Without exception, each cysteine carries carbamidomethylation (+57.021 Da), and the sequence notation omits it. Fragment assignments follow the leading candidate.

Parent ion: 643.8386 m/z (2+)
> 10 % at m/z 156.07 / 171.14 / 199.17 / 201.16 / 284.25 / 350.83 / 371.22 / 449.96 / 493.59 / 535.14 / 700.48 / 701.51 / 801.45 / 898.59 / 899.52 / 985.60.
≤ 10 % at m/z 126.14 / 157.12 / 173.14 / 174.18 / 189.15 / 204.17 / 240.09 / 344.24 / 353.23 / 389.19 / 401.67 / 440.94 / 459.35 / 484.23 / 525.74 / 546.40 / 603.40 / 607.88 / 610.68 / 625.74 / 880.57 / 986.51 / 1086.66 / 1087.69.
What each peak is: 173.14 is a2 | 201.16 is b2 | 284.25 is b3-H2O | 350.83 is y8^2 | 371.22 is b4-H2O | 389.19 is b4 | 440.94 is y10-H2O^2 | 449.96 is y10^2 | 459.35 is y5 | 493.59 is y11^2 | 546.40 is y6 | 603.40 is y7 | 700.48 is y8 | 701.51 is y8 13C | 801.45 is y9 | 880.57 is y10-H2O | 898.59 is y10 | 985.60 is y11 | 986.51 is y11 13C | 1086.66 is y12 | 1087.69 is y12 13C
ID: LSTSPTPGSAAAAR
Est. probability: 99%
Formula: C53H91N17O20
Precursor error: +0.0 ppm
Bonds covered: 8 of 13
Source protein: Serine/threonine-protein kinase tousled-like 1 (TLK1, Q9UKI8)
Position in protein: 19-32
Species: Homo sapiens
Specificity: one end was not made by the enzyme
Order not fixed by the main ion series: L1-S2, A10-R14

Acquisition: This one is from Homo sapiens. Sample details: strain: HEK293T; material: cells; treatment: tandem affinity purification with SFB-TLK1 bait; extract: streptavidin and S-protein affinity purified complexes. Proteolytic enzyme: trypsin. Instrument used: Orbitrap Fusion Lumos. MS2 resolution: low (0.5 m/z tolerance).